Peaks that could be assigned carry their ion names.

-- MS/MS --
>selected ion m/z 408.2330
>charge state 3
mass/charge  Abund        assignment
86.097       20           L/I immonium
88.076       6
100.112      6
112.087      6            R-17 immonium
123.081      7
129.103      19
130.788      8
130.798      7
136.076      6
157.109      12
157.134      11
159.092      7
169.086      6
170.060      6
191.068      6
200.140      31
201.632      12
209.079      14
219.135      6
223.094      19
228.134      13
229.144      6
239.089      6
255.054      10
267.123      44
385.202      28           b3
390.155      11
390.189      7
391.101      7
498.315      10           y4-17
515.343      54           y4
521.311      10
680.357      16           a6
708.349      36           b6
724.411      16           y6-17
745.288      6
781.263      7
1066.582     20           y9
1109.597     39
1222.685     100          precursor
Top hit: RPMPPEARRL
Confidence in the match: 90%
Runners-up: none
Mods: none
Chemical formula: C52H91N19O13S
Theoretical neutral mass: 1221.6764 Da
Precursor mass error: +0.6 ppm
Cleavages seen: 3 of 9
Protein match: BCL-6 corepressor (BCOR, Q6W2J9)
Protein positions: 1447-1456
Species: Homo sapiens
Observed mass: 1221.677 Da
Order not shown by the fragments: P2-M3, P4-E6, A7-L10

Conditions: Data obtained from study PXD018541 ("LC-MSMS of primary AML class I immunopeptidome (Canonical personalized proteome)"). Material from Homo sapiens was analysed. Sample conditions: material: leukemic blasts; clinical group: acute myeloid leukemia; extract: MHC class I peptides. Enzyme: none (no digestion step). The data come from Q Exactive HF.